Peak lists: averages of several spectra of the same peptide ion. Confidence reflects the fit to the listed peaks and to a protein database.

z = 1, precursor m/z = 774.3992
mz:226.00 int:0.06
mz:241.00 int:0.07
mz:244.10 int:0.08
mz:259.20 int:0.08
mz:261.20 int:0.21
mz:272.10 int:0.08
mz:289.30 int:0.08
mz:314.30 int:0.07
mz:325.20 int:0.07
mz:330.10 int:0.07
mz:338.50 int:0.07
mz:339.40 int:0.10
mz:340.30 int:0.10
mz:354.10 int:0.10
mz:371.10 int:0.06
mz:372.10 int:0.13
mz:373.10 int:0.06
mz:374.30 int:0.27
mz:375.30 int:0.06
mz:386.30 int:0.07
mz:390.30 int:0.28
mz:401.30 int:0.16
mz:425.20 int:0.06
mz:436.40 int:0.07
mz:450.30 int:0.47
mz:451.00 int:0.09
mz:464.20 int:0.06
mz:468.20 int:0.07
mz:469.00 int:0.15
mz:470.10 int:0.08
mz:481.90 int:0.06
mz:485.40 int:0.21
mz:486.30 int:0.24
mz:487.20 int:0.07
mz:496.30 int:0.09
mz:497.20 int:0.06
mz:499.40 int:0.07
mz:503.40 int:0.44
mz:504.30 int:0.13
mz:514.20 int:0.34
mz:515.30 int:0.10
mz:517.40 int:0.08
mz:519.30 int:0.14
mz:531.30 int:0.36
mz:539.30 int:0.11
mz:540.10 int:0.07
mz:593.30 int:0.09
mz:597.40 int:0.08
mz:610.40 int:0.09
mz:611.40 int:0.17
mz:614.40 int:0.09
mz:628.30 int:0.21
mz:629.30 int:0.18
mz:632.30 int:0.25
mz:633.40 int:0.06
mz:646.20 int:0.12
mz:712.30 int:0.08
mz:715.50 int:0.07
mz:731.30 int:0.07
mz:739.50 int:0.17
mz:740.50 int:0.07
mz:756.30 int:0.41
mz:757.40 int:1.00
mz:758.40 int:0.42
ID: AAEELNK
Chance of being right: 99%
Could also be: none found
Modifications: none
Molecular formula: C32H55N9O13
Theoretical neutral mass: 773.3919 Da
Share of listed intensity explained: 46%
Backbone bonds with an ion: 5 of 6
Source protein: Alkyl hydroperoxide reductase subunit F (ahpF, P35340)
Protein positions: 203-209
Protein's organism: Escherichia coli
Matched peaks:
261.20  y(2)
374.30  y(3)
375.30  y(3) isotope
401.30  b(4)
485.40  y(4)-H2O
486.30  a(5) or y(4)-NH3
496.30  b(5)-H2O
503.40  y(4)
504.30  y(4) isotope
514.20  b(5)
515.30  b(5) isotope
610.40  b(6)-H2O
614.40  y(5)-H2O
628.30  b(6)
632.30  y(5)
633.40  y(5) isotope
756.30  parent-H2O
757.40  parent-NH3

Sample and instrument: Sample source (organism): Escherichia coli. Frag. method: CID. Fragment tolerance: 0.5 m/z.